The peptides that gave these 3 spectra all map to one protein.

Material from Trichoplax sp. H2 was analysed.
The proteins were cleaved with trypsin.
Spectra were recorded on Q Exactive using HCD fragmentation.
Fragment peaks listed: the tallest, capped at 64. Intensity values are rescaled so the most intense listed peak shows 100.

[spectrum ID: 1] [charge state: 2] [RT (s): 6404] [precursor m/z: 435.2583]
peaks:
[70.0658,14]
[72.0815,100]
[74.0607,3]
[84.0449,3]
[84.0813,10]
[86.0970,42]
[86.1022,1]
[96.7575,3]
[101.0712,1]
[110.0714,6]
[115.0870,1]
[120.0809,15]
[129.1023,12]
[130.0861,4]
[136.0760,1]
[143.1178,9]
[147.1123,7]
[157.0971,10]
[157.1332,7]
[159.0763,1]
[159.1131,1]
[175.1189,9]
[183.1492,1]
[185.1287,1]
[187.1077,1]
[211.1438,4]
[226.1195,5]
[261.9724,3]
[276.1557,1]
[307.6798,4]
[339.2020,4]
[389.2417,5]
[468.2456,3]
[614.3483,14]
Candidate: VGVPQLEK, 99%
Marked peaks:
m/z 147.1123: y1 +K
m/z 276.1557: y2 +E
m/z 389.2417: y3 +L
m/z 614.3483: y5 +PQ
m/z 307.6798: y5++
m/z 157.0971: b2 +VG
m/z 130.0861: y1-NH3
m/z 129.1023: a2
m/z 226.1195: int. PQ
m/z 339.2020: int. PQL
m/z 468.2456: int. PQLE
m/z 70.0658: imm(P)
m/z 72.0815: imm(V)
m/z 84.0449: imm(E-H2O)
m/z 84.0813: imm(K-NH3)
m/z 86.0970: imm(L/I)
m/z 101.0712: imm(Q)

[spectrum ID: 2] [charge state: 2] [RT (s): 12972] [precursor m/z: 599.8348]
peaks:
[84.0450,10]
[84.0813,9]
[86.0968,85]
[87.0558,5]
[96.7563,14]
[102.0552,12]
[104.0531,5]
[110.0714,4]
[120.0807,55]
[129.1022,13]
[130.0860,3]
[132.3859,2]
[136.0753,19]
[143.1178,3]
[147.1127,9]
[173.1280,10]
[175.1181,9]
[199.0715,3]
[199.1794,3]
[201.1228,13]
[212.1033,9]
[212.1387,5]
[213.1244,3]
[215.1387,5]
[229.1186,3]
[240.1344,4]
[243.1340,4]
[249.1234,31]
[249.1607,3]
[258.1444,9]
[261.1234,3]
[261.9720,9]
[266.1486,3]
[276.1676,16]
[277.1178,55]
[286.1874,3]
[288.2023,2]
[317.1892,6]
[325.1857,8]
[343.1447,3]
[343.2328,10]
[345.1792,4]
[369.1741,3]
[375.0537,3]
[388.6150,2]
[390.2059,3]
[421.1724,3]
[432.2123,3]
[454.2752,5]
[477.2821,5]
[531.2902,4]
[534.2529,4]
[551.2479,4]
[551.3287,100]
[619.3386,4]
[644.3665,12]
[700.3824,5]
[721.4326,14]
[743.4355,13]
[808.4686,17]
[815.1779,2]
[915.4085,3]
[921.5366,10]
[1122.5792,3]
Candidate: MPNIVLVDAAR, 98%
Marked peaks:
m/z 175.1181: y1 +R
m/z 317.1892: y3 +AA
m/z 432.2123: y4 +D
m/z 531.2902: y5 +V
m/z 266.1486: y5++
m/z 644.3665: y6 +L
m/z 743.4355: y7 +V
m/z 343.1447: b3 +MPN
m/z 477.2821: y9-NH3++
m/z 325.1857: int. PNI
m/z 86.0968: imm(L/I)
m/z 87.0558: imm(N)
m/z 104.0531: imm(M)

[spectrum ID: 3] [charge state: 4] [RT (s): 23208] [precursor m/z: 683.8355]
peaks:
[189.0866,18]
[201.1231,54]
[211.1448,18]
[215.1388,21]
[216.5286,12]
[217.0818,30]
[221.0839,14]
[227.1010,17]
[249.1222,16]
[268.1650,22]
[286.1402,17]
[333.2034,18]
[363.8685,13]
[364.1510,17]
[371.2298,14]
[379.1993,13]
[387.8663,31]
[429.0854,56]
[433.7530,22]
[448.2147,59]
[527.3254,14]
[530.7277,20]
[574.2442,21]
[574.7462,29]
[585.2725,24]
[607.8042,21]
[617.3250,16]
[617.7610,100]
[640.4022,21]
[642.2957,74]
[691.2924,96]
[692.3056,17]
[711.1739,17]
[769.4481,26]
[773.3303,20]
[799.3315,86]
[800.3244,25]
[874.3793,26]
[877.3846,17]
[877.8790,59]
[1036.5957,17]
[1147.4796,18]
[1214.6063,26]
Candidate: LKDIGLEPLGVSEFSSGETMGHSADR, 99%
Marked peaks:
m/z 448.2147: y4
m/z 585.2725: y5 +H
m/z 642.2957: y6 +G
m/z 773.3303: y7 +M
m/z 874.3793: y8 +T
m/z 530.7277: y10++ +GE
m/z 1147.4796: y11 +S
m/z 574.2442: y11++
m/z 617.7610: y12++ +S
m/z 691.2924: y13++ +F
m/z 799.3315: y15++ +SE
m/z 877.3846: y17++ +GV
m/z 527.3254: b5
m/z 640.4022: b6 +L
m/z 769.4481: b7 +E
m/z 433.7530: b8++ +P
m/z 1036.5957: b10 +LG
m/z 189.0866: int. SE-CO
m/z 211.1448: int. PL
m/z 217.0818: int. SE
m/z 227.1010: int. EP
m/z 268.1650: int. PLG
m/z 286.1402: int. DIG
m/z 364.1510: int. SEF
m/z 574.7462: y11++ iso1

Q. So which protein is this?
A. acetyl-CoA C-acyltransferase (TRIADDRAFT_50073, B3RSZ4, Trichoplax adhaerens).

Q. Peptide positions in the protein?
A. MPNIVLVDAAR (1-11), LKDIGLEPLGVSEFSSGETMGHSADR (154-179), VGVPQLEK (360-367).

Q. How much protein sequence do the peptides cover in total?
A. 45 of 426 amino acid residues (11%).